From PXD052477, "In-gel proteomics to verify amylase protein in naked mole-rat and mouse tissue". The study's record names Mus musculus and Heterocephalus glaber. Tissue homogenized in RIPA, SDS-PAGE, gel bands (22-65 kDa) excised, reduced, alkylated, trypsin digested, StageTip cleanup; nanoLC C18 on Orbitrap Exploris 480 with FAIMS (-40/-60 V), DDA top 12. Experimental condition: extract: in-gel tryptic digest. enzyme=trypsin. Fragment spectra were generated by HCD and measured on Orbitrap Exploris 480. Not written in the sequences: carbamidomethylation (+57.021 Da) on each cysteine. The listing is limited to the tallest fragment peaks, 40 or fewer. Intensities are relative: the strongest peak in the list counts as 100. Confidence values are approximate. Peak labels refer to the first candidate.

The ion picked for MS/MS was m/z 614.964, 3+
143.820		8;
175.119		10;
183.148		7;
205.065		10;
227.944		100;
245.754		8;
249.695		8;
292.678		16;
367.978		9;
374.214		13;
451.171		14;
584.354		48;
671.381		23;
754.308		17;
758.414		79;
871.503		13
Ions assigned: {"y8": 758.414, "y6": 584.354, "y7": 671.381, "b7": 754.308, "y6 2+": 292.678, "y4": 374.214, "y9": 871.503, "y1": 175.119, "int. GM(+15.99)": 205.065}
Assignment: YGM(+15.99)TEVGM(+15.99)ALSSPLAGAR
Posterior probability: 0.90
Modified residues: oxidation on M3 and oxidation on M8
Elemental formula: C77H127N21O27S2
Explained intensity: 60%
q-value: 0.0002
Measured neutral mass: 1841.870 Da
Residues whose order the peaks leave open: Y1-G7, M8-A9, P13-L14, A15-A17